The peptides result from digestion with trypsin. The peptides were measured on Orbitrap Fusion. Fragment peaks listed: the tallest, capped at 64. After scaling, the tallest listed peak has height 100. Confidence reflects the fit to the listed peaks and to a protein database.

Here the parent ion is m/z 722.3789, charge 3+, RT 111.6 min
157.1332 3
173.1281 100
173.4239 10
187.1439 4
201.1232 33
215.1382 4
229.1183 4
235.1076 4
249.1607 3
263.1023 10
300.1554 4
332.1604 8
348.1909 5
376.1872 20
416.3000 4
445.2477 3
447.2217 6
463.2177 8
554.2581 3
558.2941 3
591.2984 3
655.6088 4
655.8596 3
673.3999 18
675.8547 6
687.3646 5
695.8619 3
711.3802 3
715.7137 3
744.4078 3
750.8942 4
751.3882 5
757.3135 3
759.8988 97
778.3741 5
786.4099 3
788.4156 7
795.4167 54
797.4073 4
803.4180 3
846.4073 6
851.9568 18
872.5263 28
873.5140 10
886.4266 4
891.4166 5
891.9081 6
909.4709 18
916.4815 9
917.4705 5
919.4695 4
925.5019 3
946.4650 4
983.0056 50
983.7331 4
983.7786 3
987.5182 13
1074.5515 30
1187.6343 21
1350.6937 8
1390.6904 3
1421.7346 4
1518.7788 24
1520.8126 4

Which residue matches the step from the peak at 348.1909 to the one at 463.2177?
The gap is 115.0268, which matches aspartate (D), residue mass 115.0269.

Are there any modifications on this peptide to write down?
No, none to report.

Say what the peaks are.
a2 173.1281, y14^2 759.8988, y15^2 795.4167, y18^2 983.0056, b2 201.1232, y10 1074.5515, y14 1518.7788, y11 1187.6343, FDI internal 376.1872, y16^2 851.9568, y17^2 909.4709, y6 673.3999, y9 987.5182, FD internal 263.1023, y8 916.4815, y12 1350.6937, b4 463.2177, PAY internal 332.1604, y12^2 675.8547, FDIA internal 447.2217, y14-NH3^2 751.3882, b3 348.1909, DI internal 229.1183, y14-H2O^2 750.8942, y3 416.3000, AY internal 235.1076, DIA internal 300.1554, y13 1421.7346, b5-H2O 558.2941, y15-H2O^2 786.4099

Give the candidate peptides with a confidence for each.
TVFDIAPAYLSAQDGAELRK
Match probability: 99%